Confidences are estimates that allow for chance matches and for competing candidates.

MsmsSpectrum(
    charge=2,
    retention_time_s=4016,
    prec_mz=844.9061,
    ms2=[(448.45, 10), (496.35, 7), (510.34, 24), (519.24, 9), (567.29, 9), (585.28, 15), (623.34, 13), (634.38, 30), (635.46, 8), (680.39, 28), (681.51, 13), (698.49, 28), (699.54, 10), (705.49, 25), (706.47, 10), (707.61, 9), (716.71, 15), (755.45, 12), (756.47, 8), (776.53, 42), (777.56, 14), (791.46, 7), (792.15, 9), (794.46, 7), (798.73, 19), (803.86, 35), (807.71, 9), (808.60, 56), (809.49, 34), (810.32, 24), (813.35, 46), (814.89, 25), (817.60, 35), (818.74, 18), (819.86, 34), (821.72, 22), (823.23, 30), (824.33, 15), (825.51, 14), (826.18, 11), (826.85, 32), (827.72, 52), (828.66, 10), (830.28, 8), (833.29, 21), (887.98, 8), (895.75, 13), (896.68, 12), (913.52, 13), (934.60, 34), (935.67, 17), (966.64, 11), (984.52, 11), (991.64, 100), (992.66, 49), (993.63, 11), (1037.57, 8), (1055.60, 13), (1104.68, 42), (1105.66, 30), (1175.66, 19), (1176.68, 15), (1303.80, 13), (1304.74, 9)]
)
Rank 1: E[+57.0215]AQQALGSAAADATEAK 60%; or [+57.0215]-EAQQALGSAAADATEAK 10%
Positional isomers that this scan does not fully resolve.
Neutral mass: 1687.798 Da
Matched peaks (top candidate): {"y4": 448.45, "b4-H2O": 496.35, "b5-H2O": 567.29, "b5": 585.28, "y6": 634.38, "y6 13C": 635.46, "b6-H2O": 680.39, "b6": 698.49, "b6 13C": 699.54, "y7": 705.49, "y7 13C": 706.47, "y15++": 716.71, "b7": 755.45, "b7 13C": 756.47, "y8": 776.53, "y8 13C": 777.56, "b9": 913.52, "y10": 934.60, "y10 13C": 935.67, "b10-H2O": 966.64, "b10": 984.52, "y11": 991.64, "y11 13C": 992.66, "b11-H2O": 1037.57, "b11": 1055.60, "y12": 1104.68, "y12 13C": 1105.66, "y13": 1175.66, "y13 13C": 1176.68, "y14": 1303.80, "y14 13C": 1304.74}

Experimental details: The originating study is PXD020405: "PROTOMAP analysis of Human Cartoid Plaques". Sample species: Homo sapiens. 100 µg protein extract separated on 10% SDS-PAGE; each lane cut into 22 bands, in-gel trypsin digestion; label-free LC-MS/MS on LTQ or LTQ Orbitrap Velos. Conditions of this sample: material: carotid atherosclerotic plaque tissue; clinical group: carotid atherosclerosis; method: SDS-PAGE in-gel tryptic digest, label-free LC-MS/MS; fraction: gel band 1. The proteins underwent trypsin digestion. Ions fragmented via CID. Fragment m/z values are accurate only to about 0.5.